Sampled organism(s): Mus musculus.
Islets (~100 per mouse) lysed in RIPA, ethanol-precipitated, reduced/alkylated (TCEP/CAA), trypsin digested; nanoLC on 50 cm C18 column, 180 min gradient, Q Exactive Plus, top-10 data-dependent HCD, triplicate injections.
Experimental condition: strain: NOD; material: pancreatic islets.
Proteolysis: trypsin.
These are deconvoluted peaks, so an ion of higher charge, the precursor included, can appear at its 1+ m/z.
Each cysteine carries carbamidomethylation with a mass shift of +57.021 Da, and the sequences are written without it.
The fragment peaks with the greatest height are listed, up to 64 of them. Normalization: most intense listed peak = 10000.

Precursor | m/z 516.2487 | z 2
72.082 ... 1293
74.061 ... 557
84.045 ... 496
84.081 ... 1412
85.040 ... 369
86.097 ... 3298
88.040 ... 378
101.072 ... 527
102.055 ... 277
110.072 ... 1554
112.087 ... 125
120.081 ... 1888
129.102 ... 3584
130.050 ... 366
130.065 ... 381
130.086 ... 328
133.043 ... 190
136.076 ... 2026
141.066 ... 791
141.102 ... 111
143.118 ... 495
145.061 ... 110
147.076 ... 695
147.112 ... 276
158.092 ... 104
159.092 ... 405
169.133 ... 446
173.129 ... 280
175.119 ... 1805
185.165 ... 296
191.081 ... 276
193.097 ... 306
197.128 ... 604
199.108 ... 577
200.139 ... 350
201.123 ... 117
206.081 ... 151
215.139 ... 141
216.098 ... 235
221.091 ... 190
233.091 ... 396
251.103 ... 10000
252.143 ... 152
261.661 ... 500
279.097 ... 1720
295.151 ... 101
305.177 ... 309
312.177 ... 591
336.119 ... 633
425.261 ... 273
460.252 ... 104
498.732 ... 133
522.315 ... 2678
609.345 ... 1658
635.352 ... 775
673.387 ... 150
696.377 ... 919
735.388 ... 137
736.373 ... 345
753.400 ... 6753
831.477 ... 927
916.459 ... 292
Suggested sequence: DYGSSPLHR
Assignment confidence: 0.99
Elemental formula: C44H66N14O15 | Calculated monoisotopic mass: 1030.4832 Da | Cleavages seen: 8 of 8 | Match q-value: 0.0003 | Protein match: Polypyrimidine tract-binding protein 1 (Ptbp1, P17225) | Position in protein: 453-461 | Taxon: Mus musculus
Fragment matches: 86.097 is immonium L/I; 88.040 is a(1); 110.072 is immonium H; 112.087 is immonium R-17; 136.076 is immonium Y; 145.061 is GS internal; 158.092 is y(1)-17; 175.119 is y(1); 193.097 is YG-28 internal; 221.091 is YG internal; 251.103 is a(2); 261.661 is y(4)(2+); 279.097 is b(2); 295.151 is y(2)-17; 305.177 is y(5)(2+); 312.177 is y(2); 336.119 is b(3); 425.261 is y(3); 522.315 is y(4); 609.345 is y(5); 696.377 is y(6); 735.388 is y(7)-18; 736.373 is y(7)-17; 753.400 is y(7); 916.459 is y(8)